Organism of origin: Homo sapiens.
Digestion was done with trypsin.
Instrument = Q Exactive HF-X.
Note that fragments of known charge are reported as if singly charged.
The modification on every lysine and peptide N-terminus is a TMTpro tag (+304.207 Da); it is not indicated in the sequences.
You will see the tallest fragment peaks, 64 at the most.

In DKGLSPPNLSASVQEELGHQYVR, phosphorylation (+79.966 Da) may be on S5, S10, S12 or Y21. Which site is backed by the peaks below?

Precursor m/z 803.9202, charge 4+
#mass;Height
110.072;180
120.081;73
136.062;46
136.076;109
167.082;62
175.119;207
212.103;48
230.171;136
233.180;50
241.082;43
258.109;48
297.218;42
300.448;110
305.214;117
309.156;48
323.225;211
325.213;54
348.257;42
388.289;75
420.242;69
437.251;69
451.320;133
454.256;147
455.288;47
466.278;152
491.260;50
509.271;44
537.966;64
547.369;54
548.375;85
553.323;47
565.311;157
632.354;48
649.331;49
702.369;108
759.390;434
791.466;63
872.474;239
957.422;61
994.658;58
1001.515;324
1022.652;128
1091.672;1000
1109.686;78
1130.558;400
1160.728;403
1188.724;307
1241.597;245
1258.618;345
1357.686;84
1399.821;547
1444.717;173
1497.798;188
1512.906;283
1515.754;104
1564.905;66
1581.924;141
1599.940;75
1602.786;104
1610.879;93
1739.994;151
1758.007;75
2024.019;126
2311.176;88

S5 carries the modification: DKGLS(+79.97)PPNLSASVQEELGHQYVR. b(8) at 1497.798, y(14) at 1602.786 and y(18) at 2024.019: consistent with S5, not with S10. Modification at S5 explains y(12) at 1444.717, b(8) at 1497.798 and y(18) at 2024.019; modification at S12 does not. Compatible with y(6) at 759.390, y(9) at 1130.558 and y(10) at 1258.618: S5. Not compatible: Y21.

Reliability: 99%
What each peak is:
110.072 H immonium
136.076 Y immonium
175.119 y(1)
212.103 internal PN
258.109 internal QE
305.214 tag ion
309.156 internal PPN
420.242 b(1)
437.251 y(3)
455.288 b(3)++
509.271 internal PPNLS
565.311 y(4)
702.369 y(5)
759.390 y(6)
872.474 y(7)
994.658 a(4)
1001.515 y(8)
1022.652 b(4)
1091.672 b(5)-H3PO4
1130.558 y(9)
1188.724 b(6)-H3PO4
1241.597 y(10)-NH3
1258.618 y(10)
1357.686 y(11)
1399.821 b(8)-H3PO4
1444.717 y(12)
1497.798 b(8)
1512.906 b(9)-H3PO4
1515.754 y(13)
1599.940 b(10)-H3PO4
1602.786 y(14)
1610.879 b(9)
1758.007 b(12)-H3PO4
2024.019 y(18)